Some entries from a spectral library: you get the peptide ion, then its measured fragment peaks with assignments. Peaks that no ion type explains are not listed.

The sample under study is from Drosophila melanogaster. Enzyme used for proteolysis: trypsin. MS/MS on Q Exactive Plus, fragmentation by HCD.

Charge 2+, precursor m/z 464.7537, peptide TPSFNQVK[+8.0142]
70.066	74	immonium P
72.082	29	immonium V
74.061	23	a1
84.045	13	immonium Q-NH3
87.056	6	immonium N
101.072	8	immonium Q
120.081	8	immonium F
137.117	17	y1-H2O
155.127	20	y1
171.113	35	a2
199.108	25	b2
254.196	7	y2
414.229	100	y7(2+)
455.748	11	p-H2O(2+)
496.297	10	y4
643.365	13	y5
712.388	4	y6-H2O
730.398	42	y6
827.450	7	y7
Reliability: secure, 99%